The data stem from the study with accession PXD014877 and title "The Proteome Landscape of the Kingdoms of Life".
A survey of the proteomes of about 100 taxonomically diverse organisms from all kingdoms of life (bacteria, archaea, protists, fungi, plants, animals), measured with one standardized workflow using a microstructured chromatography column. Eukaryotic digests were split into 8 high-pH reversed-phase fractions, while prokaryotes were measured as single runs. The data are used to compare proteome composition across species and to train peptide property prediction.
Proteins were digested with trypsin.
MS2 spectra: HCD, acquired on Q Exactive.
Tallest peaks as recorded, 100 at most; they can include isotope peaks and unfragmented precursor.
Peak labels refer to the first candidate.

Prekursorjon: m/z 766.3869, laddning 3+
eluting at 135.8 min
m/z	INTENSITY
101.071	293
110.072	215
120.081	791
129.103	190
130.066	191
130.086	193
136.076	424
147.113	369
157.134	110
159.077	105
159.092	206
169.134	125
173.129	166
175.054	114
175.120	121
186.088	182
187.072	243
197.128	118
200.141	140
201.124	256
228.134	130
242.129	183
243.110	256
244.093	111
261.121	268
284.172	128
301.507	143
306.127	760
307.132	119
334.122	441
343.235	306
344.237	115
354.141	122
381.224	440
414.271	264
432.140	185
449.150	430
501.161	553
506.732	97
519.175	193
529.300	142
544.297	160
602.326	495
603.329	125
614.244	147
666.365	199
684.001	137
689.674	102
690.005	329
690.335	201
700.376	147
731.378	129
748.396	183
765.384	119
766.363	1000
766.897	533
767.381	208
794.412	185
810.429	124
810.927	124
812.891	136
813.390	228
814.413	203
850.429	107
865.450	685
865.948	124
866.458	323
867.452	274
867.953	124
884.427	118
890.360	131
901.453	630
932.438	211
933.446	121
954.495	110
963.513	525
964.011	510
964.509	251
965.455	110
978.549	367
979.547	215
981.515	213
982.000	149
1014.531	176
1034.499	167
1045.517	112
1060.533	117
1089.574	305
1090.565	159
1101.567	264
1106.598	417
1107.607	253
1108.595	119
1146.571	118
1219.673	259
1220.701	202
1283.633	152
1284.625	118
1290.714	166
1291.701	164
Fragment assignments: 101.071 -> Imm-Q, 110.072 -> Imm-H, 120.081 -> Imm-F, 159.077 -> a2, 175.120 -> y1, 187.072 -> b2, 244.093 -> b3, 354.141 -> b4-H2O, 602.326 -> y6, 603.329 -> y6 isotope, 865.450 -> y17^2+, 865.948 -> y17^2+ isotope, 932.438 -> y10, 933.446 -> y10 isotope, 954.495 -> y19-H2O^2+, 963.513 -> y19^2+, 964.011 -> y19^2+ isotope, 964.509 -> y19^2+ 2nd isotope, 1014.531 -> b10, 1045.517 -> y11, 1146.571 -> y12, 1283.633 -> y13, 1284.625 -> y13 isotope
Ranking:
* ADGQPVTVFVHTLGTGDPTGTAR, probability 99%
PTMs: none
Elemental formula: C99H157N29O34
Calculated monoisotopic mass: 2296.1448 Da
Precursor error: -2.6 ppm
Matched intensity: 25%
Bonds covered: 10 of 22
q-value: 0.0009
Protein's organism: Gallus gallus
Precursor neutral mass: 2296.139 Da
Residues whose order the peaks leave open: A1-D2, P5-V6, T7-V10, G14-D17, P18-A22